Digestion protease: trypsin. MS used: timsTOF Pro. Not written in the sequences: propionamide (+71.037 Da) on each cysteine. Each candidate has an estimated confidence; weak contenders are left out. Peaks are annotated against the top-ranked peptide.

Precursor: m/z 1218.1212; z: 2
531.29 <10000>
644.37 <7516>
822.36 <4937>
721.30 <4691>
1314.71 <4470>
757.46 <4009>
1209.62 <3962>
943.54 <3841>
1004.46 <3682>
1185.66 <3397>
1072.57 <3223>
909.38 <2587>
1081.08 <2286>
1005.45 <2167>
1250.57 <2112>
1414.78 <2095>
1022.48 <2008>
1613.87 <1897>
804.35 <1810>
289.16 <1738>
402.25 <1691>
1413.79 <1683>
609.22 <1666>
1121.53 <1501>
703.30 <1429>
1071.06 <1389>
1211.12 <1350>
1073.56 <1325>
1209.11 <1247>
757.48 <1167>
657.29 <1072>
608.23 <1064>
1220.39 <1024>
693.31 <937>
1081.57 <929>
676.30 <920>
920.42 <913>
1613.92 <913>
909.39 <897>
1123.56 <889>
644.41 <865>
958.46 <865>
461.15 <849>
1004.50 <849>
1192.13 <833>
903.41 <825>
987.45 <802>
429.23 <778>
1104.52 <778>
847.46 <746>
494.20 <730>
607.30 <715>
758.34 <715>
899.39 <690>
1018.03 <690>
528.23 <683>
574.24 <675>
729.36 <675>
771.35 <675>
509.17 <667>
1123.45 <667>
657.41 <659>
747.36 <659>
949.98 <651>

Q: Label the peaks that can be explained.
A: 289.16 -> y2, 402.25 -> y3, 531.29 -> y4, 644.37 -> y5, 757.46 -> y6, 943.54 -> y7, 1072.57 -> y8, 1185.66 -> y9, 1314.71 -> y10, 1413.79 -> y11, 1613.87 -> y13, 608.23 -> b5, 721.30 -> b6, 822.36 -> b7, 909.38 -> b8, 1022.48 -> b9, 1121.53 -> b10, 1250.57 -> b11, 1071.06 -> y18-H2O^2, 703.30 -> b6-H2O, 804.35 -> b7-H2O, 1004.46 -> b9-H2O, 693.31 -> a6, 1209.11 -> prec-H2O^2, 1209.62 -> prec-NH3^2, 461.15 -> ESED internal

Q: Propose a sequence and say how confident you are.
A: FESEDLTSIVELEWLLEINR (99%)

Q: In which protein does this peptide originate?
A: Cytoplasmic FMR1-interacting protein 2 (CYFIP2, Q96F07), residues 811 to 830.

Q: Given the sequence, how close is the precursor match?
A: Using the theoretical m/z of 1218.1207, one obtains an error of +0.4 ppm.